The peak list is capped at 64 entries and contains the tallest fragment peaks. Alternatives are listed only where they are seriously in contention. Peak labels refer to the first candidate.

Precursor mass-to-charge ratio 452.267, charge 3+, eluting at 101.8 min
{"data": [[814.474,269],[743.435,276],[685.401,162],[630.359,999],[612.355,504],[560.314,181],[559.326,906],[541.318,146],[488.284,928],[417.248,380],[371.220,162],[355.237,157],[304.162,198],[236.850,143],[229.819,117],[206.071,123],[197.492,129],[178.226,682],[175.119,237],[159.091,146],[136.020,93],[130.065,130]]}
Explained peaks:
mz,ion
175.119,y1 +R
304.162,y2 +E
417.248,y3 +L
488.284,y4 +A
559.326,y5 +A
630.359,y6 +A
743.435,y7 +L
814.474,y8 +A
355.237,b4
541.318,b5 +W
612.355,b6 +A
159.091,immonium W
ID: AGLLWALAAALER 99%
Modified residues: none; Molecular formula: C63H103N17O16; Theoretical neutral mass: 1353.7769 Da; Bonds covered: 9 of 12; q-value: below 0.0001; Measured neutral mass: 1353.779 Da; Residues whose order the peaks leave open: A1-L4

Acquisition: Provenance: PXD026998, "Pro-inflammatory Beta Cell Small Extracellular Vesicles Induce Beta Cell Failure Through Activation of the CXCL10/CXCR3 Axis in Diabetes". Organism of origin: Mus musculus. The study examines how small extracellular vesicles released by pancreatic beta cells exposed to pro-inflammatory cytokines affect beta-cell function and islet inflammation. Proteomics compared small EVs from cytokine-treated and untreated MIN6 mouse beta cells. Experimental condition: strain: MIN6; material: small extracellular vesicles from beta cells. Proteins were proteolysed with trypsin. Data were collected with HCD fragmentation on Orbitrap Fusion Lumos.